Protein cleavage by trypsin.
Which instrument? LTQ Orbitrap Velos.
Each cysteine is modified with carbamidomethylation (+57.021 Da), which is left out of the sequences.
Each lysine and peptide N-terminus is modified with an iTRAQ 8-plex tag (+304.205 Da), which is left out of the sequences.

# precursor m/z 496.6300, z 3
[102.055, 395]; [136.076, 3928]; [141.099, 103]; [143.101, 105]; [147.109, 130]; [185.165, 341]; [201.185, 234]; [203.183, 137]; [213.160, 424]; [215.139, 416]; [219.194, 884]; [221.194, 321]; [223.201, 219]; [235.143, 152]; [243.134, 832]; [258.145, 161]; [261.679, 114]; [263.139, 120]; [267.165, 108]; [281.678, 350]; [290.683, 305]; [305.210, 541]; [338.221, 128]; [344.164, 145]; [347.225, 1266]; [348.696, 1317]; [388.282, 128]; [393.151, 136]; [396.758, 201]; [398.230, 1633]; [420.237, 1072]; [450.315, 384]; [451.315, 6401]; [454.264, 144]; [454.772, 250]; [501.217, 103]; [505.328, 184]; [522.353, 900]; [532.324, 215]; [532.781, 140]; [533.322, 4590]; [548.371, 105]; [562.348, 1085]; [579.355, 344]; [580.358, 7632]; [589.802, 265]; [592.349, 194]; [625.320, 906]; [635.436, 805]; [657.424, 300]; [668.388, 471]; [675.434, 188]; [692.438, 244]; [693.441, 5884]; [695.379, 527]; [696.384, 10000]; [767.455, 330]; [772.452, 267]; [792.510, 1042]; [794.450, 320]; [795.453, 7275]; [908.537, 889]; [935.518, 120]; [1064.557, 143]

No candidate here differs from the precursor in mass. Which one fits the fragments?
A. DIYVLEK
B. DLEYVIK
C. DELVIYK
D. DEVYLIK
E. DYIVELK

The answer is A. Matched b and y ions by option: 12 for A, 3 for B, 2 for C, 2 for D and 8 for E.

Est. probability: 90%
Fragment assignments:
| m/z | ion |
|---|---|
| 102.055 | immonium E |
| 136.076 | immonium Y |
| 185.165 | VL-CO internal |
| 213.160 | VL internal |
| 215.139 | LE-CO internal |
| 235.143 | YV-CO internal |
| 243.134 | LE internal |
| 263.139 | YV internal |
| 281.678 | y2-H2O++ |
| 290.683 | y2++ |
| 305.210 | intact tag |
| 338.221 | y3-H2O++ |
| 347.225 | y3++ |
| 396.758 | y4++ |
| 420.237 | b1 |
| 451.315 | y1 |
| 505.328 | a2 |
| 533.322 | b2 |
| 562.348 | y2-H2O |
| 580.358 | y2 |
| 668.388 | a3 |
| 675.434 | y3-H2O |
| 693.441 | y3 |
| 696.384 | b3 |
| 767.455 | a4 |
| 792.510 | y4 |
| 795.453 | b4 |
| 908.537 | b5 |